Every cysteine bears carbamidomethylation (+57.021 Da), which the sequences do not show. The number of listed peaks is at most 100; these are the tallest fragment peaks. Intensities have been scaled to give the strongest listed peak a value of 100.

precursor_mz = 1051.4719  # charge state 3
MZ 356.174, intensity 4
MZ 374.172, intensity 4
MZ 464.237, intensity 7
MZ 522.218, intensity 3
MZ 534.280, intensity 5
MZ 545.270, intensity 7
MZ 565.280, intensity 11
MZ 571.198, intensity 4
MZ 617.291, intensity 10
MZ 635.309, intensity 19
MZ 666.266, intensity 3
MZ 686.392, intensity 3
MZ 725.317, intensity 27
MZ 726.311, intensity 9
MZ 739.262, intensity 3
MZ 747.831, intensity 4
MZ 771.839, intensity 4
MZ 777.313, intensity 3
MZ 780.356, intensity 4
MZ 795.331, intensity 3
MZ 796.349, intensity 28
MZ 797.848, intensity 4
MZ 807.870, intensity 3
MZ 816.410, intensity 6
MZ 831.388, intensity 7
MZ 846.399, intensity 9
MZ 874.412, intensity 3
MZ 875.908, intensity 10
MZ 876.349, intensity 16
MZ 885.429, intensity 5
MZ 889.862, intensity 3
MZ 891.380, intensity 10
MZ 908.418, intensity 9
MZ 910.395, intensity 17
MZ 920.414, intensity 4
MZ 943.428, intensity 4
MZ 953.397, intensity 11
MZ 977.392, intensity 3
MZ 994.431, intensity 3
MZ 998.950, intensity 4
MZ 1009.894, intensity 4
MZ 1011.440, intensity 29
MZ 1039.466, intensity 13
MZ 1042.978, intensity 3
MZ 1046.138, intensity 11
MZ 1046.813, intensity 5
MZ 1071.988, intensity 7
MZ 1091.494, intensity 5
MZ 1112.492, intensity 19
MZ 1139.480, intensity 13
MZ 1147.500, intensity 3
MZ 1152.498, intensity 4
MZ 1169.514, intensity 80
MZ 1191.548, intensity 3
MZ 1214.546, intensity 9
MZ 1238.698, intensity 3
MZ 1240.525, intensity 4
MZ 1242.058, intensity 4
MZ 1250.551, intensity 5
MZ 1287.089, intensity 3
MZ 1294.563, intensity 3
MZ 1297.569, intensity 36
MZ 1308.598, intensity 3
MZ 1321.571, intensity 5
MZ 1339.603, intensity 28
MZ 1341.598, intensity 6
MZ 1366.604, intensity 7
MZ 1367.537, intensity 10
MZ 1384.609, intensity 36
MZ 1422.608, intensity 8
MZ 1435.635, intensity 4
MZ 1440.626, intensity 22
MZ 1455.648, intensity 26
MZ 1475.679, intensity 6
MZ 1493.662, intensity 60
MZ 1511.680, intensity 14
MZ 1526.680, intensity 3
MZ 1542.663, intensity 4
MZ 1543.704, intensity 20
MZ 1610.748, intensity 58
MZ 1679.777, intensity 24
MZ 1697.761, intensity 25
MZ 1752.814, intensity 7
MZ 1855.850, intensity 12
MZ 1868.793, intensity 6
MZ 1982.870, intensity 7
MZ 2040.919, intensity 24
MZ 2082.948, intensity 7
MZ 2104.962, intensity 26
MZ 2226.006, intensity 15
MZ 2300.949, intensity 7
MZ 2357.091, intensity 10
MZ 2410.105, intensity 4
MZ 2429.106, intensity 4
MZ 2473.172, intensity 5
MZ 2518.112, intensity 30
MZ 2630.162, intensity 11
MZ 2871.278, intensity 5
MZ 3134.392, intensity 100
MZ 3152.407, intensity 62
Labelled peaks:
| m/z | ion |
|---|---|
| 464.237 | y4 |
| 565.280 | y5 +T |
| 725.317 | y6 +C |
| 796.349 | y7 +A |
| 910.395 | y8 +N |
| 1011.440 | y9 +T |
| 1112.492 | y10 +T |
| 1169.514 | y11 +G |
| 1297.569 | y12 +Q |
| 1384.609 | y13 +S |
| 1455.648 | y14 +A |
| 1542.663 | y15 +S |
| 771.839 | y15++ |
| 1071.988 | y21++ |
| 2518.112 | y25 |
| 522.218 | b5 |
| 635.309 | b6 +L |
| 795.331 | b7 +C |
| 953.397 | b9 +GT |
| 1139.480 | b11 +GE |
| 1240.525 | b12 +T |
| 1339.603 | b13 +V |
| 1440.626 | b14 +T |
| 1511.680 | b15 +A |
| 1610.748 | b16 +V |
| 1697.761 | b17 +S |
| 1855.850 | b19 +AS |
| 2040.919 | b21 +QG |
| 2357.091 | b24 +TTN |
| 994.431 | y9-NH3 |
| 1152.498 | y11-NH3 |
| 1366.604 | y13-H2O |
| 998.950 | y20-NH3++ |
| 1091.494 | y22-H2O++ |
| 1250.551 | y25-H2O++ |
| 2871.278 | y29-NH3 |
| 1435.635 | y29-H2O++ |
| 617.291 | b6-H2O |
| 777.313 | b7-H2O |
| 1321.571 | b13-H2O |
| 1422.608 | b14-H2O |
| 1493.662 | b15-H2O |
| 1679.777 | b17-H2O |
| 2226.006 | b23-NH3 |
| 2410.105 | b25-H2O |
| 3152.407 | parent |
Putative IDs:
- TYADALCGTGETVTAVSASQGTTNACTTDTK (very high, 99%)
Mods: only the fixed ones | Chemical formula: C126H206N36O54S2 | Calculated mass: 3151.3922 Da | Precursor error: +0.5 ppm | Explained intensity: 66% | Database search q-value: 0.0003 | Precursor neutral mass: 3151.394 Da | Residues whose order the peaks leave open: T1-A5, G8-T9, T28-K31

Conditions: This one is from Phytophthora nicotianae. Sample details: material: zoospore cell body membrane fraction; time: zoospore stage; medium: V8 liquid medium, then 2% water agar for 7 days, zoospores released in water; extract: membrane-enriched (Mem-PER), SDS-PAGE gel band in-gel tryptic digest. Peptides were generated by digestion with trypsin. MS used: timsTOF Pro.